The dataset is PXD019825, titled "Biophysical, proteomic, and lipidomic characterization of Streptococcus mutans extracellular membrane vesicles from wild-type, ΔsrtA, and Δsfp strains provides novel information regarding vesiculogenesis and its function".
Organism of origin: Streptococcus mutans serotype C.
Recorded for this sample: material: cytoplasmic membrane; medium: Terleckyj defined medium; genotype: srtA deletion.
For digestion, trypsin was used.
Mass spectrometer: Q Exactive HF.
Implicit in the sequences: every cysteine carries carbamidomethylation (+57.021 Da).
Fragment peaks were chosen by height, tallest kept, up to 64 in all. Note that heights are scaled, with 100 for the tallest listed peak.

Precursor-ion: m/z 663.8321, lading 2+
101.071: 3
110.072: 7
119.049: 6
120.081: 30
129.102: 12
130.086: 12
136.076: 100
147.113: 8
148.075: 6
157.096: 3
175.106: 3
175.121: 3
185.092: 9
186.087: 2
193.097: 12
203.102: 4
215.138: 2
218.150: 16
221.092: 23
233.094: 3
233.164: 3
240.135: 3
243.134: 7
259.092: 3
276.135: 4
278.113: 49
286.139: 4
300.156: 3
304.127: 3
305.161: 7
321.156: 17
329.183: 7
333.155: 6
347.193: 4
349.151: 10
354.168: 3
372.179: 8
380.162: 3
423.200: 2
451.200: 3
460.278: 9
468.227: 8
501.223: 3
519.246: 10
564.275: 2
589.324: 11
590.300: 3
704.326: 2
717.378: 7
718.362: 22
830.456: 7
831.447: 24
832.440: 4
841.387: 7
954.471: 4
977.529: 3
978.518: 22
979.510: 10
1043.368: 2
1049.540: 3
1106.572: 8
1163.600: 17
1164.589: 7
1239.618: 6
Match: YGGAFLEELQ(+0.98)AK [0.99]
Chemical formula: C61H91N13O20 | Monoisotopic mass: 1325.6503 Da | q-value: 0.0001 | Observed mass: 1325.650 Da | Order not fixed by the main ion series: none
Identified fragments:
* 120.081 = F immonium
* 129.102 = y1-18
* 130.086 = y1-17
* 136.076 = Y immonium
* 147.113 = y1
* 186.087 = int. GGA
* 193.097 = a2
* 215.138 = int. LE-28
* 218.150 = y2
* 221.092 = b2
* 243.134 = int. LE
* 259.092 = int. EE
* 276.135 = int. GAF
* 278.113 = b3
* 321.156 = a4
* 329.183 = y3-18
* 333.155 = int. GGAF
* 347.193 = y3
* 349.151 = b4
* 354.168 = int. LEE-18
* 372.179 = int. LEE
* 460.278 = y4
* 501.223 = int. EELQ(+0.98)
* 519.246 = int. FLEE
* 589.324 = y5
* 718.362 = y6
* 831.447 = y7
* 978.518 = y8
* 1106.572 = y10
* 1163.600 = y11